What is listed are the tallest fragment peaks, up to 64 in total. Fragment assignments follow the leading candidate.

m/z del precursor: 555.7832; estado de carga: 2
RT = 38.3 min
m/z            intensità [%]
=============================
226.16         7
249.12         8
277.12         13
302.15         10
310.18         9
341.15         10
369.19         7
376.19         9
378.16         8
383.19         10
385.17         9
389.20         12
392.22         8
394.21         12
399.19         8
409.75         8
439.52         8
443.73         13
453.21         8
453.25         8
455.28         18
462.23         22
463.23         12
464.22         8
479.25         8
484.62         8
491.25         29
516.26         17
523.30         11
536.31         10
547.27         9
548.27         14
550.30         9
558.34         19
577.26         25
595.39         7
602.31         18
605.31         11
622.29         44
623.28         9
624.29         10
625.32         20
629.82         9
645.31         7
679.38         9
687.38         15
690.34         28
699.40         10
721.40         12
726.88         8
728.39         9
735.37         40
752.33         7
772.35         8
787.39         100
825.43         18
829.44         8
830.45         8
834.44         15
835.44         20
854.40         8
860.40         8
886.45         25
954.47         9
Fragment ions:
249.12: a2
277.12: b2
376.19: b3
491.25: y4
547.27: p-NH3^2
602.31: b5-H2O
622.29: y5
735.37: y6
834.44: y7
Likeliest peptide: EFVLMSQEK
Confidence in the match: fairly confident
Other candidates: none in contention
Modified residues: none
Error: +8.2 ppm
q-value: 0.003
Observed mass: 1109.552 Da

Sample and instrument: Taxonomy: Phocaeicola dorei CL02T00C15. Recorded for this sample: strain: CL02T00C15; medium: SAB+ broth. The proteins underwent trypsin digestion. MS used: timsTOF Pro.